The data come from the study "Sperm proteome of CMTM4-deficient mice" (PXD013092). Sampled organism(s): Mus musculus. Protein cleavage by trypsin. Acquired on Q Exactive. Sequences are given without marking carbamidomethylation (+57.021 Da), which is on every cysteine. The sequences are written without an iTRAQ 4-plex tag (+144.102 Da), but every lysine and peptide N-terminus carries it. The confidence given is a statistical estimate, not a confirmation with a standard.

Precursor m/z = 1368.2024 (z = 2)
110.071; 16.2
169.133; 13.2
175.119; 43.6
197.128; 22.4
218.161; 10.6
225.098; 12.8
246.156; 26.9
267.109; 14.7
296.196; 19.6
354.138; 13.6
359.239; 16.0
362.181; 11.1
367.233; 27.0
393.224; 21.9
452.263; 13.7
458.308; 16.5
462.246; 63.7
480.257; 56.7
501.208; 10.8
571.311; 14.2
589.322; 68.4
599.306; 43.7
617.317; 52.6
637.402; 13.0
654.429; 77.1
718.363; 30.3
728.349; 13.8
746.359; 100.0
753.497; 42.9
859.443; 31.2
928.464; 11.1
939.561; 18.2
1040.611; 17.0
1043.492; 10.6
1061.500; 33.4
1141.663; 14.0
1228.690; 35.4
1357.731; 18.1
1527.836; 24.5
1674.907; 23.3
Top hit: TFSHELSDFGLESTTGEVPVVAIR
Reliability: 99%
Other possibilities: none found
Modifications: only the fixed ones; Formula: C119[13C]3H191N30[15N]O40; Backbone bonds with an ion: 18 of 23; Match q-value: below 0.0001; Source protein: Protein disulfide-isomerase A3 (Pdia3, P27773); Position in protein: 306-329; Species: Mus musculus; Observed mass: 2734.390 Da; Order taken from the database: S7-D8, G10-L11, G16-E17, P19-V20, A22-I23
Marked peaks: imm H 110.071; internal VP-28 169.133; y1 175.119; internal VP 197.128; a1 218.161; internal SH 225.098; b1 246.156; internal HE 267.109; internal VPV 296.196; internal SHE 354.138; y3 359.239; internal PVVA 367.233; b2 393.224; a3 452.263; y4 458.308; b3-18 462.246; b3 480.257; internal FSHE 501.208; a4 589.322; b4-18 599.306; b4 617.317; y6-17 637.402; y6 654.429; a5 718.363; b5-18 728.349; b5 746.359; y7 753.497; b6 859.443; b7-18 928.464; y9 939.561; y10 1040.611; b8-18 1043.492; b8 1061.500; y11 1141.663; y12 1228.690; y13 1357.731; y15 1527.836; y16 1674.907